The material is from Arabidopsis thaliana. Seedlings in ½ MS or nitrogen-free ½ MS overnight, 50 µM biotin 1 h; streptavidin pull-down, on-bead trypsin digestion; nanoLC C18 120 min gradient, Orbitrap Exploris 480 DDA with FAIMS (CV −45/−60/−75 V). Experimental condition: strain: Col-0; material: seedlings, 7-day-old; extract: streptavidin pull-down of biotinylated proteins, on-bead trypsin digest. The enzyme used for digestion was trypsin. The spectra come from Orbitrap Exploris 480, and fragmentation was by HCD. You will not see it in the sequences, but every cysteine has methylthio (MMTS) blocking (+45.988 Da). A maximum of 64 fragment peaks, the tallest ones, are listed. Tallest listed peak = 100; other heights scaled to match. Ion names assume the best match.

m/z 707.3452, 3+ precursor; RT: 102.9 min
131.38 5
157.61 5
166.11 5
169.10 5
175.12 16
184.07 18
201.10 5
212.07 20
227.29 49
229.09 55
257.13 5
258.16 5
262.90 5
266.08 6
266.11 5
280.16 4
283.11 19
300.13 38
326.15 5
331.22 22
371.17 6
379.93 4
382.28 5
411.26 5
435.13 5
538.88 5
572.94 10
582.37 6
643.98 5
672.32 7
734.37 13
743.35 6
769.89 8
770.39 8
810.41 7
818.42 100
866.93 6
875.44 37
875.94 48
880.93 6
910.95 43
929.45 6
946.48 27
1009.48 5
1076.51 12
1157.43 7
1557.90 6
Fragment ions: 175.12 is y1, 331.22 is y2, 166.11 is y2++, 734.37 is y11++, 769.89 is y12++, 818.42 is y13++, 875.44 is y14++, 910.95 is y15++, 229.09 is b2, 300.13 is b3, 371.17 is b4, 672.32 is y5-NH3, 743.35 is y6-NH3, 929.45 is y7-NH3, 1076.51 is y8-NH3, 866.93 is y14-NH3++, 212.07 is b2-NH3, 283.11 is b3-NH3, 1009.48 is b10-H2O, 201.10 is a2, 169.10 is PA internal, 257.13 is NAA internal, 770.39 is y12++ isotope, 875.94 is y14++ isotope
Interpretation: NNAANPAFNLFWAGWDRR, 0.99
Modifications: none
Elemental formula: C97H134N30O25
Theoretical neutral mass: 2119.0136 Da
Mass error: +0.1 ppm
Matched intensity: 71%
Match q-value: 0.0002
Protein: Protease 1 (P15636)
Species: Achromobacter lyticus
Precursor neutral mass: 2119.014 Da
Peptide ends: one end was not made by the enzyme
Order taken from the database: F8-D16